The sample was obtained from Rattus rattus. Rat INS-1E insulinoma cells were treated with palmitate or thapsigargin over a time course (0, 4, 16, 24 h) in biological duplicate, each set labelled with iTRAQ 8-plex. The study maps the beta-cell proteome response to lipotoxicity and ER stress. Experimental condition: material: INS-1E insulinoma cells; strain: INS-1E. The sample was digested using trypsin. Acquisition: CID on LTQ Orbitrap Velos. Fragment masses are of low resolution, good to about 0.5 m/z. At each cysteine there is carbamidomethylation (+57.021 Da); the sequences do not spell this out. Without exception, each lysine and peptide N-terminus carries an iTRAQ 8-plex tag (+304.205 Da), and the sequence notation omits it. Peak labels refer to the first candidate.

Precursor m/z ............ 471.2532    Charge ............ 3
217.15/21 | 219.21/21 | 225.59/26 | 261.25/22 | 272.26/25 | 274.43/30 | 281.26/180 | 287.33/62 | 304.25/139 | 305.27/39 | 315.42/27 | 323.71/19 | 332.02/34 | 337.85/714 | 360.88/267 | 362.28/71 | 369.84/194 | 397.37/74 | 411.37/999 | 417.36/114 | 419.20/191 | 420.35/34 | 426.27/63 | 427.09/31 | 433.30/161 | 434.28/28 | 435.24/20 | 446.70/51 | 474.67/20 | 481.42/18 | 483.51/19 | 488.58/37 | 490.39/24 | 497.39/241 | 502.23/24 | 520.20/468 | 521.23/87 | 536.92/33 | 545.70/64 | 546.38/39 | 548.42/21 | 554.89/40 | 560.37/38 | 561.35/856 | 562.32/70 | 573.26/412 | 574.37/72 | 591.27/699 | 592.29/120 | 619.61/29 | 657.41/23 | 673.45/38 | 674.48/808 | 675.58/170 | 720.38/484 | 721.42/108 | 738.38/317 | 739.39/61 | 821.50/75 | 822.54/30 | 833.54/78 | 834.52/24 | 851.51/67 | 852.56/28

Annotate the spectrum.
{"y2": 304.25, "y3": 419.20, "y4": 520.20, "y5": 591.27, "y6": 738.38, "y6^2": 369.84, "y7": 851.51, "y7^2": 426.27, "y8^2": 490.39, "b1": 362.28, "b2": 433.30, "b3": 561.35, "b3^2": 281.26, "b4": 674.48, "b4^2": 337.85, "b5": 821.50, "b5^2": 411.37, "b7^2": 497.39, "y4-18": 502.23, "y6-18^2": 360.88, "y7-18^2": 417.36, "b4-17": 657.41, "y3 M+1": 420.35, "b2 M+1": 434.28, "y4 M+1": 521.23, "b3 M+1": 562.32, "y5 M+1": 592.29, "b4 M+1": 675.58, "y6 M+1": 739.39, "b5 M+1": 822.54, "y7 M+1": 852.56}

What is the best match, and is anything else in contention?
GAQLFATDER
Conf.: very strong

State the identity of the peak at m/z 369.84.
m/z 369.84 represents y6^2, namely the last 6 residues (FATDER), charge 2+.

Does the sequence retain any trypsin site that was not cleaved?
There are none.

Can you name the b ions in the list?
b1, b2, b3, b4, b5 and b7.

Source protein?
tRNA N6-adenosine threonylcarbamoyltransferase (Osgep, Q9WVS2, Rattus norvegicus), residues 281 to 290.